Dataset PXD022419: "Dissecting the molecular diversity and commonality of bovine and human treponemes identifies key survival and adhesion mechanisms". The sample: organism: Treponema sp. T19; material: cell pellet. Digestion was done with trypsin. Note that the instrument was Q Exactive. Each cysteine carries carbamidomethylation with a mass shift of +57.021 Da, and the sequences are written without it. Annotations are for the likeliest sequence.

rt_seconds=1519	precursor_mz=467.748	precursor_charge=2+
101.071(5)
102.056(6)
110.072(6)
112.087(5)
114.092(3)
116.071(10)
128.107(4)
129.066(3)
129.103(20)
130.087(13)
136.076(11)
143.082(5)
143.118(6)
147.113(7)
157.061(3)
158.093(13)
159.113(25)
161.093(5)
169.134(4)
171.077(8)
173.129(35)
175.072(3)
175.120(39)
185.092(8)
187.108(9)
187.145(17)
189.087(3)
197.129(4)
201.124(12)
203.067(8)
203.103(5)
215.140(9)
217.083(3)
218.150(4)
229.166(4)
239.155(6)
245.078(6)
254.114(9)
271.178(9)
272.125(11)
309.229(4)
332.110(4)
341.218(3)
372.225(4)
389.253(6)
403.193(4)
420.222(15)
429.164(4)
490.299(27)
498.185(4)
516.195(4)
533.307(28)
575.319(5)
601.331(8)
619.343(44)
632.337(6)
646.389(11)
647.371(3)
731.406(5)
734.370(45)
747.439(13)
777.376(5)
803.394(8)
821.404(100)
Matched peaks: 821.404: y7+, 734.370: y6+, 619.343: y5+, 175.120: y1+, 173.129: a2+, 490.299: y4+, 187.145: internal TL-CO, 158.093: y1-NH3+, 201.124: b2+, 215.140: internal TL, 271.178: y2-NH3+, 185.092: internal TT-H2O, 203.067: internal SD, 601.331: y5-H2O+, 803.394: y7-H2O+, 102.056: E immonium, 389.253: y3+, 245.078: internal DE, 203.103: internal TT, 112.087: R-NH3 immonium, 197.129: internal TL-H2O, 332.110: internal SDE, 372.225: y3-NH3+, 175.072: internal SD-CO, 217.083: internal DE-CO
Sequence: ISDETTLR, probability 0.99
PTMs: none | Calculated mass: 933.4767 Da | Explained intensity: 59% | Measured neutral mass: 933.481 Da | Residues the ladder does not order: T6-L7